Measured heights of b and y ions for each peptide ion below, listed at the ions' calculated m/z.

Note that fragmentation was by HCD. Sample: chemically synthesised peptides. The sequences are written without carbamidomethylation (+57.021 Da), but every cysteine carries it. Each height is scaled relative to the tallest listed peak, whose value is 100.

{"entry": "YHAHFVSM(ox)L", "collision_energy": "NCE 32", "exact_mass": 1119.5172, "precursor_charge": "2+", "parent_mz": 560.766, "mzs": [301.130, 656.294, 755.362, 509.226, 421.701, 372.167, 279.137, 378.185, 842.394, 366.169, 328.651, 132.102, 495.219, 989.430, 820.402, 465.238, 612.306, 479.234], "intensities": [100, 70, 50, 49, 49, 35, 33, 31, 26, 26, 25, 19, 14, 10, 8, 7, 5, 5], "ion": ["b2", "b5", "b6", "b4", "b7++", "b3", "y2", "b6++", "b7", "y3", "b5++", "y1", "b8++", "b8", "y7", "y4", "y5", "y8++"]}

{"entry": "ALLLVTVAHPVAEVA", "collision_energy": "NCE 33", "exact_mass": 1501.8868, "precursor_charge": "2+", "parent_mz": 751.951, "mzs": [298.213, 185.128, 993.536, 1092.605, 585.324, 411.297, 1314.778, 1205.689, 189.123, 397.214, 722.383, 793.420, 918.577, 510.365, 892.489], "intensities": [100, 56, 39, 34, 29, 24, 21, 17, 16, 12, 10, 9, 8, 7, 6], "ion": ["b3", "b2", "y10", "y11", "y6", "b4", "b13", "y12", "y2", "y8++", "y7", "y8", "b9", "b5", "y9"]}

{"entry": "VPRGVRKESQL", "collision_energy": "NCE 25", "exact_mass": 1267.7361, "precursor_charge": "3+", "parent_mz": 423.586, "mzs": [569.328, 132.102, 505.299, 461.783, 585.341, 397.261, 197.128, 333.214], "intensities": [100, 24, 12, 7, 6, 3, 2, 1], "ion": ["b10++", "y1", "b9++", "b8++", "y10++", "b7++", "b2", "b6++"]}